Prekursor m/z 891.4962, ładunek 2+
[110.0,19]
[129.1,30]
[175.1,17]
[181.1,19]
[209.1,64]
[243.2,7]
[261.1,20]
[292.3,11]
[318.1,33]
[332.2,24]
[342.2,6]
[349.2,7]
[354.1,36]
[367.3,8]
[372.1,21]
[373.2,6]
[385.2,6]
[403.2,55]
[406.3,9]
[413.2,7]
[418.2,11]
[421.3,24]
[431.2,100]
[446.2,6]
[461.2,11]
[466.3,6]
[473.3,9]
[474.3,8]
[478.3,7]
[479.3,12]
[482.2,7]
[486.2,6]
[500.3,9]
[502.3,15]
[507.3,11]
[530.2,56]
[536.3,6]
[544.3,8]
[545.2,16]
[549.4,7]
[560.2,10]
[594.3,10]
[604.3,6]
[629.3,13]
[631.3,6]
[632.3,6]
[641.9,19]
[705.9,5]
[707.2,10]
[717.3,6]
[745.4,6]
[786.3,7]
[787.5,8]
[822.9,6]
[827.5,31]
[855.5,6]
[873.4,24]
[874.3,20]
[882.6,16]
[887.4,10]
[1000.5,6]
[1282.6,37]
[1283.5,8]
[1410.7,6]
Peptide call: HAYKPK[Carbamidomethyl]LTHIDFVR (confidence 0.70); else something else (confidence 0.30)
Neutral mass: 1780.978 Da
Fragment annotation: [(175.1, "y1+ +R"), (421.3, "y3+ +FV"), (536.3, "y4+ +D"), (786.3, "y6+ +HI"), (887.4, "y7+ +T"), (1000.5, "y8+ +L"), (1282.6, "y10+ +PK[Carbamidomethyl]"), (641.9, "y10++"), (1410.7, "y11+ +K"), (705.9, "y11++"), (787.5, "y12++ +Y"), (822.9, "y13++ +A"), (209.1, "b2+ +HA"), (372.1, "b3+ +Y"), (500.3, "b4+ +K"), (403.2, "y3-H2O+"), (631.3, "y5-H2O+"), (354.1, "b3-H2O+"), (482.2, "b4-H2O+"), (181.1, "a2+"), (882.6, "prec-H2O++"), (373.2, "b3+ M+1"), (1283.5, "y10+ M+1")]

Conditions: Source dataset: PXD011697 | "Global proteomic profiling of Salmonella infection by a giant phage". The sample under study is from Salmonella phage SPN3US. Proteins were cut into peptides with trypsin. Instrument = Orbitrap Fusion Lumos. Expect fragment mass errors of up to 0.5 m/z.